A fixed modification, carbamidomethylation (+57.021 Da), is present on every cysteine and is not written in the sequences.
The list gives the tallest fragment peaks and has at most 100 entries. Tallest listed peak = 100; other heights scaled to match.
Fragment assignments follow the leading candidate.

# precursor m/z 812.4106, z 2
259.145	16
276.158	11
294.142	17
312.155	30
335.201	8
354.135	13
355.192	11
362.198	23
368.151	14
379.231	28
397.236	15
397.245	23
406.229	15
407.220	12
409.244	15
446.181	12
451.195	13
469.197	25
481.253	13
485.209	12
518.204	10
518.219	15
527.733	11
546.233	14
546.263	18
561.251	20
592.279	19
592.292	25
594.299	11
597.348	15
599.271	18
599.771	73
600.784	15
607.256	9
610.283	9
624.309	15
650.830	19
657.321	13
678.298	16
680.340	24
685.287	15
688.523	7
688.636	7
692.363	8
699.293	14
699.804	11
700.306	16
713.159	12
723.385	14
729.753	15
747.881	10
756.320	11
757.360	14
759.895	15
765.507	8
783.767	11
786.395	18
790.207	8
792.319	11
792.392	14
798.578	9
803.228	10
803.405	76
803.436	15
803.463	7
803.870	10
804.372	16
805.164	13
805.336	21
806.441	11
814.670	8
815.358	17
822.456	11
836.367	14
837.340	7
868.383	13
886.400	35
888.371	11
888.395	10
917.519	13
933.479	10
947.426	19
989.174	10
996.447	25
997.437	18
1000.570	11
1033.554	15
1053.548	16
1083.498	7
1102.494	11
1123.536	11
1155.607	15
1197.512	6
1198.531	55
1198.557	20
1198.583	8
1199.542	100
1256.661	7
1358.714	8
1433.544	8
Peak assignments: 406.229 = y4+, 592.292 = y6+, 917.519 = y9+, 1155.607 = y11+, 1256.661 = y12+, 747.881 = y14++, 368.151 = b3+, 469.197 = b4+, 933.479 = b8+, 1000.570 = y10-H2O+, 451.195 = b4-H2O+, 803.405 = precursor-H2O++
Proposed peptide: EHTTHTLLVGESATK (confidence 30%)

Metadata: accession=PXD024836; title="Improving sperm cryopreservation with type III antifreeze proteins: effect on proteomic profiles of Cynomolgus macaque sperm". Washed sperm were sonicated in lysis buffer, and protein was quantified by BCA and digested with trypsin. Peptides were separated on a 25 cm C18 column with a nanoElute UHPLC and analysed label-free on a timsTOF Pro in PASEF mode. The sample: organism: Macaca fascicularis; material: sperm. Digest: trypsin. Data were collected on timsTOF Pro.